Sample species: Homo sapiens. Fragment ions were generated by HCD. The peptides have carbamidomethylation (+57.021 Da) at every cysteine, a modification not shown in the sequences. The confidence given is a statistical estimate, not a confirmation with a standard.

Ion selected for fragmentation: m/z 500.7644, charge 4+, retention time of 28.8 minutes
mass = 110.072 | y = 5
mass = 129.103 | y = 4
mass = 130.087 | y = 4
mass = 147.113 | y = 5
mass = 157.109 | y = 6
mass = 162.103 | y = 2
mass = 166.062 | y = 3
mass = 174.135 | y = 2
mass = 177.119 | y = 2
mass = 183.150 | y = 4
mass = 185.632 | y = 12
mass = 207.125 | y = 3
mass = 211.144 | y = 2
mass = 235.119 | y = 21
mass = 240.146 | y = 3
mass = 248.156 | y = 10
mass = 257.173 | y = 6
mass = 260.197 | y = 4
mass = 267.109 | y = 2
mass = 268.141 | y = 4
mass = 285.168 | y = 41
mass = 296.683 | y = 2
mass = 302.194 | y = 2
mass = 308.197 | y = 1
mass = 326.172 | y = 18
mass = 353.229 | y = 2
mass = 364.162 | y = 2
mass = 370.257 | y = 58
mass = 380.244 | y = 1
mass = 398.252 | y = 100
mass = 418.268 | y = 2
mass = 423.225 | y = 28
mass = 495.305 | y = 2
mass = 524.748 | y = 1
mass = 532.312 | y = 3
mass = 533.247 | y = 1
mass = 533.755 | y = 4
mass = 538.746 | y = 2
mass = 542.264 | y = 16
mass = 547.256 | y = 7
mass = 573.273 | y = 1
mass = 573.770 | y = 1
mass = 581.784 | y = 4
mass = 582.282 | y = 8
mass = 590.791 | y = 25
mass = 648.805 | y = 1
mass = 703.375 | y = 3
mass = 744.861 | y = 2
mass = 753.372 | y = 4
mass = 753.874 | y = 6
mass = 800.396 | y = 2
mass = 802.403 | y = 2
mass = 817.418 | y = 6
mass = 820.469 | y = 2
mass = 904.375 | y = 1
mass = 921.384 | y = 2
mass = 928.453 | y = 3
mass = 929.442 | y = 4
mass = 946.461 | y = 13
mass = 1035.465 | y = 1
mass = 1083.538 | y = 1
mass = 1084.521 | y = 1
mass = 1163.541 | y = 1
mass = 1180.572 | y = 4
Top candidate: RQIPPLDPHENGNNGTIK
Confidence in the match: near certain
Modified residues: none
Elemental formula: C85H138N28O28
Precursor error: +2.5 ppm
Explained intensity: 88%
Species: Homo sapiens
Peak assignments: [(147.113, "y1"), (260.197, "y2"), (418.268, "y4"), (532.312, "y5"), (703.375, "y7"), (817.418, "y8"), (946.461, "y9"), (542.264, "y10^2+"), (1180.572, "y11"), (590.791, "y11^2+"), (753.372, "y14^2+"), (285.168, "b2"), (398.252, "b3"), (495.305, "b4"), (248.156, "b4^2+"), (296.683, "b5^2+"), (820.469, "b7"), (129.103, "y1-H2O"), (130.087, "y1-NH3"), (800.396, "y8-NH3"), (928.453, "y9-H2O"), (929.442, "y9-NH3"), (533.755, "y10-NH3^2+"), (1163.541, "y11-NH3"), (581.784, "y11-H2O^2+"), (582.282, "y11-NH3^2+"), (744.861, "y14-NH3^2+"), (268.141, "b2-NH3"), (380.244, "b3-H2O"), (257.173, "a2"), (370.257, "a3"), (183.150, "internal-IP-CO"), (207.125, "internal-PH-CO"), (211.144, "internal-IP"), (235.119, "internal-PH"), (267.109, "internal-HE"), (308.197, "internal-IPP"), (326.172, "internal-PLD"), (364.162, "internal-PHE"), (423.225, "internal-PPLD"), (110.072, "imm H"), (753.874, "y14^2+ M+1")]